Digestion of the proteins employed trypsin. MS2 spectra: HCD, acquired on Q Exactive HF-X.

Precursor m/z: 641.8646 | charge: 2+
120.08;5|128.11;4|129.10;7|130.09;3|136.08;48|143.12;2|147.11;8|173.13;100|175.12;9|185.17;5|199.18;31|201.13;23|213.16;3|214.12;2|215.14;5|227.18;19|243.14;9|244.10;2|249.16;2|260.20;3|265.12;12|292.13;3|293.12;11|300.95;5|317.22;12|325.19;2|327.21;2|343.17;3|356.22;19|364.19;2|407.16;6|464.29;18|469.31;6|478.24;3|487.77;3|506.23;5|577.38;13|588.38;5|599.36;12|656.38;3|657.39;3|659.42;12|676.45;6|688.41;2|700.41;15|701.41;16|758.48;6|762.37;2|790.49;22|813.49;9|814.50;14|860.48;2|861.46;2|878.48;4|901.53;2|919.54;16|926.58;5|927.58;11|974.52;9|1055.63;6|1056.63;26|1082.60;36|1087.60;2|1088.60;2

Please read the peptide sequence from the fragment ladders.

The precursor m/z of 641.8646 at charge 2+ translates to a neutral mass of 1281.715 Da.

y ladder, starting at 19.018 for water plus a proton, read from the C-terminus:
y1 147.11: +128.09 = K
y2 260.20: +113.09 = L/I
y3 317.22: +57.02 = G
y4 464.29: +147.07 = F
y5 577.38: +113.09 = L/I
y6 676.45: +99.07 = V
y7 790.49: +114.04 = N
y8 919.54: +129.05 = E
y9 1082.60: +163.06 = Y
Going from the last y ion to the whole peptide (MH+): 200.12 = a gap that fits L/I + S, or T + V (order open)

b ladder as read from the N-terminus, with a proton (1.007) as the base:
b2 201.13: +200.12 = a gap that fits L/I + S, or T + V (order open)
b3 364.19: +163.06 = Y

Sequence with mass gaps: [200.12 Da]YENVLFGLK. L stands for leucine or isoleucine, which have the same mass.

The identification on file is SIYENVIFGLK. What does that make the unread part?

200.12: SI, 200.116 by calculation
Total: 1281.697 Da calculated, 1281.715 Da from the precursor.

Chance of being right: 0.99
Ions assigned:
immonium F	120.08
y1-H2O	129.10
y1-NH3	130.09
immonium Y	136.08
y1	147.11
a2	173.13
internal VI-CO	185.17
b2	201.13
internal VI	213.16
internal NV	214.12
internal EN	244.10
y2	260.20
internal YE-CO	265.12
internal YE	293.12
y3	317.22
internal NVI	327.21
internal ENV	343.17
b3	364.19
internal YEN	407.16
y4	464.29
internal YENV	506.23
y5	577.38
y6-NH3	659.42
y6	676.45
y7	790.49
y8-H2O	901.53
y8	919.54
y9	1082.60